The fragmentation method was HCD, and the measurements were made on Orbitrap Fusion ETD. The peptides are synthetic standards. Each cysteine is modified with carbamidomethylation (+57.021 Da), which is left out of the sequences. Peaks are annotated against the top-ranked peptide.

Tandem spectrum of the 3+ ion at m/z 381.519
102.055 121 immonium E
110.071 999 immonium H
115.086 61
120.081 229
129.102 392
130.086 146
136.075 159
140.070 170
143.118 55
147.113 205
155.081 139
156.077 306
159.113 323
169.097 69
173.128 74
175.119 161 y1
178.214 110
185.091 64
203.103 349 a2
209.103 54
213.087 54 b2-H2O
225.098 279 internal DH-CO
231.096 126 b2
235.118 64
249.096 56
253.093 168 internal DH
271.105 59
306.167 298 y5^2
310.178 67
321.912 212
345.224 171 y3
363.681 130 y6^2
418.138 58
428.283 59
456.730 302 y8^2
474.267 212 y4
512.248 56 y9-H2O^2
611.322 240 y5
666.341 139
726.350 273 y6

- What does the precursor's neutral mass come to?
  The neutral mass is 1141.535 Da, from (m/z − 1.00728) × 3.

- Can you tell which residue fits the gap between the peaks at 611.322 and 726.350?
  Gap: 115.028 | Match: aspartate (D) | Residue mass: 115.027

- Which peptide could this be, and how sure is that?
  TESVDHELGR
Estimated probability: 99%

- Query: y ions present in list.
  y1, y3, y4, y5, y6 and y8.

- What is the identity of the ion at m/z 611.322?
  Peak m/z 611.322 -> y5: the last 5 residues (HELGR), charge 1+.

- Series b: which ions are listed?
  b2.